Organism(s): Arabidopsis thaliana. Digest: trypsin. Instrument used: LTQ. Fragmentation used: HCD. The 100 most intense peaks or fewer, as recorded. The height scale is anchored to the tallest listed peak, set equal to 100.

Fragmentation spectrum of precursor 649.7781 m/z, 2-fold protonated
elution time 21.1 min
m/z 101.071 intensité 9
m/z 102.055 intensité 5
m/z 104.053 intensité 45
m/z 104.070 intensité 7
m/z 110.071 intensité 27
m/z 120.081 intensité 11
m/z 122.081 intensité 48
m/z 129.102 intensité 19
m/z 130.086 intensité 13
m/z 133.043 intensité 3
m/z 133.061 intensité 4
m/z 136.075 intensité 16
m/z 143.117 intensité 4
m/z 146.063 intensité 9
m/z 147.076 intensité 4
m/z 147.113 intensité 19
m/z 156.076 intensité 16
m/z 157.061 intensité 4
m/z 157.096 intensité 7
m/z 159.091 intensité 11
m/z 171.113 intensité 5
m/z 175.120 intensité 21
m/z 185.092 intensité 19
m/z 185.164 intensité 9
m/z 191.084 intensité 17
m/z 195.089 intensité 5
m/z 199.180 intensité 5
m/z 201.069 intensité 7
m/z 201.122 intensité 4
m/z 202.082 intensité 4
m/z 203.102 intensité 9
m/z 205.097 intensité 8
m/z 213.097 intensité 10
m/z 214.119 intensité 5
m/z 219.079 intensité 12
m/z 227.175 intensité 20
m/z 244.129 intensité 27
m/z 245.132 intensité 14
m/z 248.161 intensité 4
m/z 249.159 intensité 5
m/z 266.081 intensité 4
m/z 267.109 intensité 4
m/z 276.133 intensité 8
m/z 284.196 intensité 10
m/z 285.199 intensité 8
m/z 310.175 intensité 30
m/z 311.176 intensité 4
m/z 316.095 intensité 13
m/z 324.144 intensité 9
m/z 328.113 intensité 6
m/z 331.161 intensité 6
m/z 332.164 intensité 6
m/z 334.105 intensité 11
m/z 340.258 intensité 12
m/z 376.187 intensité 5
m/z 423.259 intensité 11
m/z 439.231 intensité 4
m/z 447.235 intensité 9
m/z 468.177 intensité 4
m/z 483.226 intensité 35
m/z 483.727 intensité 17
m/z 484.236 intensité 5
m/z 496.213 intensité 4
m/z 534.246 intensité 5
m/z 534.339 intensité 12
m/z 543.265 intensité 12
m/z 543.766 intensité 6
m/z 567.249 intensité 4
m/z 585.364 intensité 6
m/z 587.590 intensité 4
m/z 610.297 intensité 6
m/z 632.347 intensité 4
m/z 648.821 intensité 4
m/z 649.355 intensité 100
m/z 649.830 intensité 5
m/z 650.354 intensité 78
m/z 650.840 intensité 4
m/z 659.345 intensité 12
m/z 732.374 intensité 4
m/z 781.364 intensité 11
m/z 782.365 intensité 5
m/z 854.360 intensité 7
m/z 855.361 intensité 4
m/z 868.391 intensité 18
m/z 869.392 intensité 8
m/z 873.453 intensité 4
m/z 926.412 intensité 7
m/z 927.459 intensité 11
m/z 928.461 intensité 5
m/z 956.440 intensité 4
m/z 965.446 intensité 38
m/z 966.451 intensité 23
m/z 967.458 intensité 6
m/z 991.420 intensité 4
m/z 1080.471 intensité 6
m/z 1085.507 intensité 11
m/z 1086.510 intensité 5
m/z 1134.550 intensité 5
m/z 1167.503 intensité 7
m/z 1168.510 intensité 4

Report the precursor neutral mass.
1297.542 Da, calculated as (m/z − 1.00728) × 2.

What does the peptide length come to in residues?
Number of residues: 12.

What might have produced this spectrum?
{"MSDPSGNYGGWK": "99%"}

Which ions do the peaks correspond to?
104.05 -> M immonium, 129.10 -> y1-H2O, 130.09 -> y1-NH3, 136.08 -> Y immonium, 147.11 -> y1, 159.09 -> W immonium, 191.08 -> a2, 201.07 -> b2-H2O, 219.08 -> b2, 316.10 -> b3-H2O, 334.11 -> b3, 447.24 -> y4, 483.23 -> y9 2+, 483.73 -> y9 2+ isotope, 610.30 -> y5, 781.36 -> y7, 782.37 -> y7 isotope, 868.39 -> y8, 869.39 -> y8 isotope, 965.45 -> y9, 966.45 -> y9 isotope, 967.46 -> y9 2nd isotope, 1080.47 -> y10, 1167.50 -> y11, 1168.51 -> y11 isotope